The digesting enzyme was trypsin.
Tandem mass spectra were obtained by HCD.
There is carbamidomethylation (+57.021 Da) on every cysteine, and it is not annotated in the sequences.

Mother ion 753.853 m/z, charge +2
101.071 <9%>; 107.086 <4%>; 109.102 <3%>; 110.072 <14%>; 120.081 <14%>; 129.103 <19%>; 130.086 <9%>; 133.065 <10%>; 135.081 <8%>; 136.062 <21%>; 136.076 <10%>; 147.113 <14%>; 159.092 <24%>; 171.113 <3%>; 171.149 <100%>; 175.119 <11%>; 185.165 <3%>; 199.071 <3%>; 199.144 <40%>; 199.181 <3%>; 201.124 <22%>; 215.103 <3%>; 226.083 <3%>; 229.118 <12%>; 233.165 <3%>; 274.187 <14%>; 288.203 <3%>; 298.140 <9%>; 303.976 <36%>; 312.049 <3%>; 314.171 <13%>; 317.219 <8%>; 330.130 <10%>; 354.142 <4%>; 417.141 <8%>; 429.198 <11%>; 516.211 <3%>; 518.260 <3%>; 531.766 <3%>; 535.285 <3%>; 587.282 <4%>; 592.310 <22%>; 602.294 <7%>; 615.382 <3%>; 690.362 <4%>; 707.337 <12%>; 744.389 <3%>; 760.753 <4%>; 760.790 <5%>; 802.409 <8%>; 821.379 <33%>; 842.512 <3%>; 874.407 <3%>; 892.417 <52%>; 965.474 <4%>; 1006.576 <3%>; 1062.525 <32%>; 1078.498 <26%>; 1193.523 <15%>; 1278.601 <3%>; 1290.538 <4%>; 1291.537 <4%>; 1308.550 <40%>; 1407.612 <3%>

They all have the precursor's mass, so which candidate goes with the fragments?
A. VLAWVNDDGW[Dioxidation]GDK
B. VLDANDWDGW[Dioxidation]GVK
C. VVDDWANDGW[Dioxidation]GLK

Choose C, VVDDWANDGW[Dioxidation]GLK. In terms of matched b and y ions, the counts are 2 for A, 2 for B and 14 for C.

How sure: 0.90
Assigned peaks: 129.103 [y1-H2O]; 130.086 [y1-NH3]; 147.113 [y1]; 159.092 [Imm-W]; 171.113 [internal GL]; 171.149 [a2]; 199.144 [b2]; 215.103 [internal VD]; 314.171 [b3]; 317.219 [y3]; 330.130 [internal VDD]; 417.141 [internal DDW]; 429.198 [b4]; 516.211 [internal VDDW]; 518.260 [y4-NH3]; 535.285 [y4]; 592.310 [y5]; 707.337 [y6]; 821.379 [y7]; 874.407 [y8-H2O]; 892.417 [y8]; 1078.498 [y9]; 1193.523 [y10]; 1290.538 [y11-H2O]; 1291.537 [y11-H2O+i]; 1308.550 [y11]; 1407.612 [y12]